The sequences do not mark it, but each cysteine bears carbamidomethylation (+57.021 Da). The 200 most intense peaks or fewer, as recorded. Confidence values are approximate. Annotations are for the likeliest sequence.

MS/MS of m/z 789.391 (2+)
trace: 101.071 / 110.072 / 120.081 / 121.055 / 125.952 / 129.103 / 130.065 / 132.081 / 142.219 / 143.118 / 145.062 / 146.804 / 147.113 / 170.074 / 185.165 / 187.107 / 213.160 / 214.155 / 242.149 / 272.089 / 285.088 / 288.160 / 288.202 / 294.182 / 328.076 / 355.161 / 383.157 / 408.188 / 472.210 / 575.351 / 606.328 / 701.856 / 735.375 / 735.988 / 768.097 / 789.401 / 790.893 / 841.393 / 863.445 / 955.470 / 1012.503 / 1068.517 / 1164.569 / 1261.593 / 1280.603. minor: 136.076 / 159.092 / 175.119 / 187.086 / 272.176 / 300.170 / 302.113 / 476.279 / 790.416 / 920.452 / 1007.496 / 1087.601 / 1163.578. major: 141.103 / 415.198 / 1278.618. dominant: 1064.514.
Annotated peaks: Q immonium 101.071 | internal GS 145.062 | W immonium 159.092 | y1 175.119 | internal VS 187.107 | a2 272.176 | y2 288.202 | b2 300.170 | internal WD 302.113 | b3 415.198 | y4 476.279 | y5 575.351 | y6 735.375 | y7 863.445 | y8 920.452 | y9 1007.496 | y10 1064.514 | y11 1163.578 | y12-17 1261.593 | y12 1278.618
Candidates:
1. LWDVGSGQCVSTLR (near certain)
Modified residues: only the fixed ones
Elemental formula: C67H108N20O22S
Calculated monoisotopic mass: 1576.7668 Da
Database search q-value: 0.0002
Protein's organism: Trypanosoma brucei
Measured neutral mass: 1576.767 Da

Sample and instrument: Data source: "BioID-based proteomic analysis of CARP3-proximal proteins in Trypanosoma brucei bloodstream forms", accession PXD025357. The sample was prepared from Trypanosoma brucei. BioID streptavidin enrichment; short SDS-PAGE single band, reduction, alkylation, in-gel trypsin digest; nanoLC C18 108 min gradient on Q Exactive, positive mode, top-12 data-dependent HCD. Experimental condition: material: cells; time: bloodstream form. Cleaved with trypsin. Spectra from Q Exactive. The software merged each recognised isotope cluster into one peak at charge 1.